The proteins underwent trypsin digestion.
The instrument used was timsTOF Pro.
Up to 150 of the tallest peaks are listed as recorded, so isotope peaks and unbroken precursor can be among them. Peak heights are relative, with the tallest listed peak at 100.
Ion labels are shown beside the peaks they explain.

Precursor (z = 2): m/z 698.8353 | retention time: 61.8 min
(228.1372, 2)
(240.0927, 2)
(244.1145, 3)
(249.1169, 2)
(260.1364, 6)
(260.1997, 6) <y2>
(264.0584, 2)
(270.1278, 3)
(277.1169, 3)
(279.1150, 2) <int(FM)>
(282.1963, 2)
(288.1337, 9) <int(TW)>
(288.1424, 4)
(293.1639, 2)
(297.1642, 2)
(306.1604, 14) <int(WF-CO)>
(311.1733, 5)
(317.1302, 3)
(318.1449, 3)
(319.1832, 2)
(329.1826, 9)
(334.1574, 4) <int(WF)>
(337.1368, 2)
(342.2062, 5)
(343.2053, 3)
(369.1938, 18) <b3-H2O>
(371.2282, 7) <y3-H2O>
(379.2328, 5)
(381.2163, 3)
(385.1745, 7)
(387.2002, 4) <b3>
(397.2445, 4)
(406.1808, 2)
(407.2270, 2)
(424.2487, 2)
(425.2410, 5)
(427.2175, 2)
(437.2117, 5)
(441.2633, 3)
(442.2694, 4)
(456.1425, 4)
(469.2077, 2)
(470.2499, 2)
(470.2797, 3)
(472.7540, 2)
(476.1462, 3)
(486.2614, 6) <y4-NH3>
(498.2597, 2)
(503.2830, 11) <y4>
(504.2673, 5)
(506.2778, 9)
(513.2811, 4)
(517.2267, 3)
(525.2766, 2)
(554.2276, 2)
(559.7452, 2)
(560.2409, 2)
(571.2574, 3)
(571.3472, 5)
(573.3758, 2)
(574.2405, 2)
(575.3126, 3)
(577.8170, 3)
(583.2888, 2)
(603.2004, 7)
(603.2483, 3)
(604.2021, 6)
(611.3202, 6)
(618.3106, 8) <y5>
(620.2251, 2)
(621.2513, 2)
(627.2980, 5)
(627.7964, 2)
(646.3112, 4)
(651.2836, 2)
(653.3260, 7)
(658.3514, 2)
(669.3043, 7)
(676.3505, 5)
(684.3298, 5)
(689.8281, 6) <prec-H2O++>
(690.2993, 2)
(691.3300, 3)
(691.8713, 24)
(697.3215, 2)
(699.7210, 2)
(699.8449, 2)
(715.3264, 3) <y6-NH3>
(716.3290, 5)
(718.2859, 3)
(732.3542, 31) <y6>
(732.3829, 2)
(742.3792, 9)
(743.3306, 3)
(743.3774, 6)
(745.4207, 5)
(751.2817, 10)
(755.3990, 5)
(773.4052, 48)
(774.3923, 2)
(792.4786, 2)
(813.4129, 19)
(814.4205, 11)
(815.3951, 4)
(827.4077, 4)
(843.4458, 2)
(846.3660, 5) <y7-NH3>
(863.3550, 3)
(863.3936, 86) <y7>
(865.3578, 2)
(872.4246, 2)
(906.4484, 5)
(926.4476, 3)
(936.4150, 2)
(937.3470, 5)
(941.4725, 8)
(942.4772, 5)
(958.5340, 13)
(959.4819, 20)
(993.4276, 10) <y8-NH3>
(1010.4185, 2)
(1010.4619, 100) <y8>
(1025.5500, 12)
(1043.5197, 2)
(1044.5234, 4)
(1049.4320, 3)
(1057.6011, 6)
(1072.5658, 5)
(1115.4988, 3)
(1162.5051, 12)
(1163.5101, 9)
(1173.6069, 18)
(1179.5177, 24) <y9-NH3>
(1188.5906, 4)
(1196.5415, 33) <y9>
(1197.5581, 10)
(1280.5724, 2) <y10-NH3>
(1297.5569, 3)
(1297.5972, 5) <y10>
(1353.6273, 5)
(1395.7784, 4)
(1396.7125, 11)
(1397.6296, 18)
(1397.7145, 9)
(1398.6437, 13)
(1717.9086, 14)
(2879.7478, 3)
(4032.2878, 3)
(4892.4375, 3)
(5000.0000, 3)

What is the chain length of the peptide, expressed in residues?
It contains 11 residues.

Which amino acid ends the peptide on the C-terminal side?
It is lysine (K).

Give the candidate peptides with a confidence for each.
VTWFMNDNELK (confidence 99%)

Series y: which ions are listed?
y2, y4, y5, y6, y7, y8, y9 and y10.

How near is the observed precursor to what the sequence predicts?
Expected m/z 698.8319; deviation +4.8 ppm.

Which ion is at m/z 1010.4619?
The ion y8 gives the peak at m/z 1010.4619; it corresponds to the last 8 residues (FMNDNELK), charge 1+.